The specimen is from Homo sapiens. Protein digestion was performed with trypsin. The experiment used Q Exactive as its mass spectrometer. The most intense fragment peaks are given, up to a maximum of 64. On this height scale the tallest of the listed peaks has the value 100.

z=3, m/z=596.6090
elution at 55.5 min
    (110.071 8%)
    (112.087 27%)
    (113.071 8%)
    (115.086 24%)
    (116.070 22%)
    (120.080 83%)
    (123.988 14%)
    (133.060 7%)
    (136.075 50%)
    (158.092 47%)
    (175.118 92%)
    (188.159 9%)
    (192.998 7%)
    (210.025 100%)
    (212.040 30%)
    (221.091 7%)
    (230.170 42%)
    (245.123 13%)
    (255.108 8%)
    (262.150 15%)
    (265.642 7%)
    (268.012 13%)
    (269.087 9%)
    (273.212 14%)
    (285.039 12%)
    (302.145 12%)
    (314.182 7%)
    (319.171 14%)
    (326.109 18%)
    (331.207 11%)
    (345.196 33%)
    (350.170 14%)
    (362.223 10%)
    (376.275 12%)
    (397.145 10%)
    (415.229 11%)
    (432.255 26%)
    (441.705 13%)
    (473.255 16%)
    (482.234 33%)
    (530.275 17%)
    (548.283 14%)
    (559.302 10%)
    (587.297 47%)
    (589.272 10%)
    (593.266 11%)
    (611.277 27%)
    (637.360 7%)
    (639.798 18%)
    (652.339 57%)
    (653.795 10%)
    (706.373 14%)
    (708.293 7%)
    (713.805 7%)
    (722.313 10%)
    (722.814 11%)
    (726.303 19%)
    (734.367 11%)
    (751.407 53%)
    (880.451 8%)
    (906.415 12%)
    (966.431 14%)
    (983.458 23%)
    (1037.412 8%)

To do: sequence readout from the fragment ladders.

Precursor m/z 596.6090, charge 3+, neutral mass 1786.805 Da.

y series read C-terminus first; origin at water plus a proton (19.018):
y1 175.118: +156.100 = R
y2 262.150: +87.032 = S
y3 319.171: +57.021 = G
y4 482.234: +163.063 = Y
y5 611.277: +129.043 = E
y6 726.303: +115.026 = maybe D
Delta (MH+ - last y): 1061.51 = a gap (residues unknown)

Starting from a proton (1.007), the b series reads from the N-terminus:
b1 345.196: +344.189 = D with the terminal +229.16
b2 473.255: +128.059 = Q
b3 530.275: +57.020 = G
b4 587.297: +57.022 = G
b5 734.367: +147.070 = F
b7 906.415: +172.048 = possibly D + G (order not shown)

Between the cleavages of b 906.415 and y 726.303, by the precursor mass: 156.10 = R

Sequence with mass gaps: (tmt)-DQGGF[gap 172.048]R[gap 115.026]EYGSR.

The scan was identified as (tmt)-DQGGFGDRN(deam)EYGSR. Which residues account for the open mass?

GD weighs 172.048, for the gap of 172.048.
N(deam) weighs 115.027, for the gap of 115.026.
Calculated mass 1786.807 Da; observed 1786.805 Da.

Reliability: confident, 99%
Fragment annotation:
  112.087 imm R-NH3
  120.080 imm F
  136.075 imm Y
  158.092 y1-NH3
  175.118 y1
  221.091 YG internal
  230.170 tag ion
  245.123 y2-NH3
  262.150 y2
  302.145 y3-NH3
  319.171 y3
  345.196 b1
  441.705 y7^2+
  473.255 b2
  482.234 y4
  530.275 b3
  559.302 a4
  587.297 b4
  589.272 b9^2+
  593.266 y5-H2O
  611.277 y5
  653.795 b10^2+
  706.373 a5
  708.293 y6-H2O
  713.805 y13-NH3^2+
  722.313 y13^2+
  722.814 y13^2+ isotope
  726.303 y6
  734.367 b5
  906.415 b7